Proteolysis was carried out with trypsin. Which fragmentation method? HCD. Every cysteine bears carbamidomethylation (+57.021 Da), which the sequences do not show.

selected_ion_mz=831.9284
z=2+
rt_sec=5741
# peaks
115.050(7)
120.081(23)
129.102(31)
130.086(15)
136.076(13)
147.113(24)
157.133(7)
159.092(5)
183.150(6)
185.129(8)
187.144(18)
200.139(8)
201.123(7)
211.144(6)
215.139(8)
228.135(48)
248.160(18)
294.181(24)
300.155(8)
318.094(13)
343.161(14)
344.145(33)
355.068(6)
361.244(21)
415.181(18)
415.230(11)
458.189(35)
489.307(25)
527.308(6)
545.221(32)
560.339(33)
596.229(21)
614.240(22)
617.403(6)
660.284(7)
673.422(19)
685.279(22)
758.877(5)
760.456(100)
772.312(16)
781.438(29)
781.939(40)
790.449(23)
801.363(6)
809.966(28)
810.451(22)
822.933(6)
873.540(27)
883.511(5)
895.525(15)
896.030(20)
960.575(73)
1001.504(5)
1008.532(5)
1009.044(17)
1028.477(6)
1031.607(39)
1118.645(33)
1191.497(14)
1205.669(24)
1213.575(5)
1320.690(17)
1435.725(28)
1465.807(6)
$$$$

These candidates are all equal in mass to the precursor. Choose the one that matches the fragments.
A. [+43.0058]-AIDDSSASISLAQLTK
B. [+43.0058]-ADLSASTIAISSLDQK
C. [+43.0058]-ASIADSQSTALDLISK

Option: A; peptide: [+43.0058]-AIDDSSASISLAQLTK. The counts of b and y ions that match are 19 for A, 4 for B and 2 for C.

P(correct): 99%
Assigned peaks: 760.46 y7, 960.58 y9, 228.14 b2, 1031.61 y10, 458.19 b4, 344.15 int IDD, 560.34 y5, 1118.65 y11, 545.22 b5, 129.10 y1-H2O, 1435.73 y14, 873.54 y8, 489.31 y4, 147.11 y1, 1205.67 y12, 614.24 b6-H2O, 685.28 b7-H2O, 361.24 y3, 673.42 y6, 248.16 y2, 187.14 int LT-CO, 1320.69 y13, 772.31 b8-H2O, 130.09 y1-NH3, 343.16 b3, 318.09 int DDS, 200.14 a2, 185.13 int LA, 215.14 int LT, 115.05 b1, 201.12 int SI, 157.13 int LA-CO, 822.93 prec-H2O^2